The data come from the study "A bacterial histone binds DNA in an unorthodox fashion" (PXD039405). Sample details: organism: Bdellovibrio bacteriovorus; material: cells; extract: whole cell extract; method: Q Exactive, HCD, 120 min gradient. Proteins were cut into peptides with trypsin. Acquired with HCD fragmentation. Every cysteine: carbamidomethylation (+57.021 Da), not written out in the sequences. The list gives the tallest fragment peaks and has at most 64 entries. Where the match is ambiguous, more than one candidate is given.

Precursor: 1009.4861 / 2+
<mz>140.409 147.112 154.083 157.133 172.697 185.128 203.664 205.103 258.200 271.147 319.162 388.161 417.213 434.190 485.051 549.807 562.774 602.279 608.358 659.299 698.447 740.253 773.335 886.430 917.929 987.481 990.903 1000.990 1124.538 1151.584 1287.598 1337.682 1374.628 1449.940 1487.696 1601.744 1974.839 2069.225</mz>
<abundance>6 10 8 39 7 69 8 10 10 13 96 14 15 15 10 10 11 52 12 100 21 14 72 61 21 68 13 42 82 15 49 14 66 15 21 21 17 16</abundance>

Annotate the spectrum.
147.112 [y1]; 319.162 [y3]; 434.190 [y4]; 602.279 [y6]; 659.299 [y7]; 773.335 [y8]; 886.430 [y9]; 987.481 [y10]; 1124.538 [y11]; 562.774 [y11^2]; 1287.598 [y12]; 1374.628 [y13]; 1487.696 [y14]; 1601.744 [y15]; 185.128 [b2]; 417.213 [b4]; 157.133 [a2]; 1000.990 [precursor-NH3^2]; 388.161 [int SYH]

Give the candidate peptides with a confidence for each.
ALMTNLSYHTLNGPADGDK
Confidence in the match: very strong
Alternatives: none

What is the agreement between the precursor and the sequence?
The deviation from the calculated m/z of 1009.4860 is +0.1 ppm.